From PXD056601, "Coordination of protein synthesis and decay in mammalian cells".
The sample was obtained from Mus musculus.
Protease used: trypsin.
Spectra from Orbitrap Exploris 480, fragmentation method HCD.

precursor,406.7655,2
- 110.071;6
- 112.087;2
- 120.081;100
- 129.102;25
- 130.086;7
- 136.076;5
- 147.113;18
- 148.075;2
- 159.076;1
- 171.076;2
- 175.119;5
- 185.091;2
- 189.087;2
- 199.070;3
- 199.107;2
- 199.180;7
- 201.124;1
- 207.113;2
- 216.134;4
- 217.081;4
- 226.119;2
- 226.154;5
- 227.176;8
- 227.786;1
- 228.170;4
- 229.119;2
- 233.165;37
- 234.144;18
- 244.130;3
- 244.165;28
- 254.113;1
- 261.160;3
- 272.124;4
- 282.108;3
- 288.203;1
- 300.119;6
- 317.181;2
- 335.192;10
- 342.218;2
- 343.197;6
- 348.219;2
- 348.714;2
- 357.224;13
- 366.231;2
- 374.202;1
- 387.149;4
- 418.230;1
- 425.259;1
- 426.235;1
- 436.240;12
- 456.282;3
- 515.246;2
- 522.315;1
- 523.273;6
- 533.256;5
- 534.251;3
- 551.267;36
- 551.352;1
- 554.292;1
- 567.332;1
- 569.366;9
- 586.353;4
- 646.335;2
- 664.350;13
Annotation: y1 +K at 147.113, y2 +P at 244.165, y5 +VKD at 586.353, b2 +LL at 227.176, b5 +VKD at 569.366, y1-H2O at 129.102, y1-NH3 at 130.086, y2-H2O at 226.154, b5-H2O at 551.352, a2 at 199.180
ID: LLVKDPK
Posterior probability: 0.80
Other candidates: LLSLAAPK (confidence 0.05)
The evidence is split between these peptides.